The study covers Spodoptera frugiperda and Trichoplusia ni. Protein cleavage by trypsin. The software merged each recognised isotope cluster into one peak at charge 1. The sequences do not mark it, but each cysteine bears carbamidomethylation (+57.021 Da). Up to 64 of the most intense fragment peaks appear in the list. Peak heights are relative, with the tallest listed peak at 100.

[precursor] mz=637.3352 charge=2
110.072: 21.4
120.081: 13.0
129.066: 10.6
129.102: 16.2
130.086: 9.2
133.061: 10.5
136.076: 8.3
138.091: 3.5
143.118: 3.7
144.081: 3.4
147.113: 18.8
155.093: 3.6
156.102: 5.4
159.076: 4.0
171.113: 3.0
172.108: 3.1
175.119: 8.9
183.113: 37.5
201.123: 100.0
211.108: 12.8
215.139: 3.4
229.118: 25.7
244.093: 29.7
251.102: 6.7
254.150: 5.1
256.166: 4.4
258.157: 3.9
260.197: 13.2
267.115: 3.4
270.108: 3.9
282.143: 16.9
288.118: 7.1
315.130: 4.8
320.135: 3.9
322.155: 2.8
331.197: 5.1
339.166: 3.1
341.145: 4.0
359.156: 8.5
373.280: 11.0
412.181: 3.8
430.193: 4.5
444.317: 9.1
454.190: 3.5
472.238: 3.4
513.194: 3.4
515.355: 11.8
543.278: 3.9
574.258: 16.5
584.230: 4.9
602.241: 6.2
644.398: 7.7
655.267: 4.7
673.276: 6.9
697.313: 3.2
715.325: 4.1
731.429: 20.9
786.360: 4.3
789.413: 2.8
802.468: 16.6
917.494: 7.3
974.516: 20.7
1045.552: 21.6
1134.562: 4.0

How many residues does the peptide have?
13 residues long.

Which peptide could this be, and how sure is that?
EVAGDASEAALLK
Assignment confidence: 99%

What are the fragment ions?
147.113 y_1; 260.197 y_2; 373.280 y_3; 444.317 y_4; 515.355 y_5; 644.398 y_6; 731.429 y_7; 802.468 y_8; 917.494 y_9; 974.516 y_10; 1045.552 y_11; 229.118 b_2; 129.102 y_1-H2O; 130.086 y_1-NH3; 211.108 b_2-H2O; 282.143 b_3-H2O; 339.166 b_4-H2O; 454.190 b_5-H2O; 201.123 a_2; 129.066 internal AG; 143.118 internal VA-CO; 159.076 internal AS; 171.113 internal VA; 244.093 internal AGD; 256.166 internal AAL; 270.108 internal ASE-H2O; 288.118 internal ASE; 315.130 internal AGDA; 359.156 internal ASEA

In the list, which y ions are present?
y1, y2, y3, y4, y5, y6, y7, y8, y9, y10 and y11.

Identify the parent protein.
Sodium/potassium-transporting ATPase subunit alpha (LOC118275707, A0A9R0DDX5, Spodoptera frugiperda), residues 464 to 476 (shared; other genes: 3).

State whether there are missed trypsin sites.
None.

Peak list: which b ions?
b2.